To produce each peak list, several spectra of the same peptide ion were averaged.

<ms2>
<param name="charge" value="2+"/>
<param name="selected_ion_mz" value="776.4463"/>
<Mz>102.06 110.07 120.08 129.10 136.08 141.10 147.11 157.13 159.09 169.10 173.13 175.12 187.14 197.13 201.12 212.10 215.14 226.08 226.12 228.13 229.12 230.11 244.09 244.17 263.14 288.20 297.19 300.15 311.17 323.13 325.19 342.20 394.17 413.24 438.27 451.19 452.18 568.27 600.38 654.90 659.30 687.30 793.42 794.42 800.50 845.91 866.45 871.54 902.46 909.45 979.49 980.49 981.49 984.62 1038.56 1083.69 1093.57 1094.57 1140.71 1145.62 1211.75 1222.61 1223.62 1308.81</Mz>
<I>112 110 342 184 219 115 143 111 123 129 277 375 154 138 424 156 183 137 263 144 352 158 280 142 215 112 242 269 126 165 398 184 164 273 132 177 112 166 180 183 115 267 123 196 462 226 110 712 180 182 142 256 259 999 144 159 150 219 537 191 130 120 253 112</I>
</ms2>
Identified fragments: a1 102.06 | y1 175.12 | b2-H2O 226.08 | PAG internal 226.12 | AGV internal 228.13 | b2 244.09 | y2 288.20 | b3-H2O 323.13 | PAGV internal 325.19 | b4-H2O 394.17 | PAGVI internal 438.27 | b5-H2O 451.19 | b5-NH3 452.18 | b6 568.27 | y5 600.38 | y13²⁺ 654.90 | y7 800.50 | y8 871.54 | y9 984.62 | y10 1083.69 | y11 1140.71 | y12 1211.75
Interpretation: ENPAGVIASLAQILR - firm
Elemental formula: C68H118N20O21
Matched intensity: 43%
Protein's organism: Escherichia coli

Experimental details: Taxonomy: Escherichia coli. The peptide ions were fragmented by HCD.